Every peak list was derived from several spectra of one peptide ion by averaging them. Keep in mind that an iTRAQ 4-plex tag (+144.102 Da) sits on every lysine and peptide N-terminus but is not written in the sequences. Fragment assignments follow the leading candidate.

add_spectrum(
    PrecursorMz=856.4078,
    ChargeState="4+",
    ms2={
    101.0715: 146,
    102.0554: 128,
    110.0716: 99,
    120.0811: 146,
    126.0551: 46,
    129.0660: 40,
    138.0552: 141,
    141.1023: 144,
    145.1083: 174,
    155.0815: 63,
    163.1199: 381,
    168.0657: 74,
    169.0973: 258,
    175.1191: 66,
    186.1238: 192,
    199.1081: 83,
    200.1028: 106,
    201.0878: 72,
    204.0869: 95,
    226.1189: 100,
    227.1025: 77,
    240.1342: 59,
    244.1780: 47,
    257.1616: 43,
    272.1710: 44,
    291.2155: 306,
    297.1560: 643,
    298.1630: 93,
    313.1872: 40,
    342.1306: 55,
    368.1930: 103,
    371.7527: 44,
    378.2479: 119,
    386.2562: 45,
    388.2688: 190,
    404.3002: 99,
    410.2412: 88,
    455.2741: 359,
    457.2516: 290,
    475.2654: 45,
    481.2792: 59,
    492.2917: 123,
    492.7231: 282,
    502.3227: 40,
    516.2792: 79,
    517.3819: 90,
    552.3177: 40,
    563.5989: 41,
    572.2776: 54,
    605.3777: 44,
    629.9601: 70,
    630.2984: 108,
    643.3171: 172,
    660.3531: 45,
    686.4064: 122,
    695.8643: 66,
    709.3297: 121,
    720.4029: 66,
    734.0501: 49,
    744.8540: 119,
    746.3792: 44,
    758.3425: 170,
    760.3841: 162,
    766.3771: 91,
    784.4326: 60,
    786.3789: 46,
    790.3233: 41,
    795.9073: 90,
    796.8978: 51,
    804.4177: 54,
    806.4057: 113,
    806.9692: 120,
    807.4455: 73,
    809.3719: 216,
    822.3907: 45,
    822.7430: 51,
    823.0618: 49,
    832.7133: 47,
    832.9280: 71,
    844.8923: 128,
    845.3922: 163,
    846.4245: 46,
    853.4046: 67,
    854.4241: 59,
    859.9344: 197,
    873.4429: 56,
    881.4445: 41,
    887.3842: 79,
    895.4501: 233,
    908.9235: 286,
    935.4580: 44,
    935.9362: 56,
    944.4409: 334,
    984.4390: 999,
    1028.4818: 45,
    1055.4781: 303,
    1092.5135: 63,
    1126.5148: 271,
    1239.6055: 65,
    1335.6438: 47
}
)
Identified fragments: 101.0715 imm Q, 102.0554 imm E, 129.0660 internal-GA, 141.1023 internal-AP-CO, 145.1083 tag ion, 155.0815 internal-PG, 169.0973 internal-AP, 175.1191 y(1), 199.1081 internal-PE-CO, 200.1028 internal-QA, 201.0878 internal-AE, 226.1189 internal-PGA, 227.1025 internal-PE, 240.1342 internal-APA, 244.1780 b(1), 272.1710 y(2), 297.1560 internal-QAP, 298.1630 internal-QAP 13C, 313.1872 internal-AQL, 342.1306 internal-PED, 368.1930 internal-AQAP, 386.2562 b(3), 410.2412 internal-PAQL, 455.2741 b(4)-H3PO4, 457.2516 y(5), 481.2792 internal-PAQLA, 492.7231 y(10)++, 552.3177 internal-PAQLAA, 572.2776 y(6), 643.3171 y(7), 660.3531 b(12)-H3PO4++, 695.8643 b(13)-H3PO4++, 709.3297 b(12)++, 744.8540 b(13)++, 758.3425 y(8), 760.3841 b(14)-H3PO4++, 795.9073 b(15)-H3PO4++, 806.4057 b(6), 809.3719 b(14)++, 844.8923 b(15)++, 845.3922 b(15)++ 13C, 859.9344 b(16)-H3PO4++, 887.3842 y(9), 895.4501 b(17)-H3PO4++, 908.9235 b(16)++, 935.9362 b(17)-NH3++, 944.4409 b(17)++, 984.4390 y(10), 1028.4818 b(19)++, 1055.4781 y(11), 1092.5135 b(20)++, 1126.5148 y(12), 1239.6055 y(13)
Putative peptide: VAAS[+79.9663]PRPGAEEQAEAQAPAQLAAPEDADAGGPR 99%
PTMs: phosphorylation on S4
Chemical formula: C137[13C]3H225N43[15N]O54P
Calculated mass: 3421.6021 Da
Intensity explained: 67%
Protein's organism: Mus musculus
Order taken from the database: S4-R6, P7-Q12, P18-A19, A29-G31

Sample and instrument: This one is from Mus musculus. Fragmentation: HCD.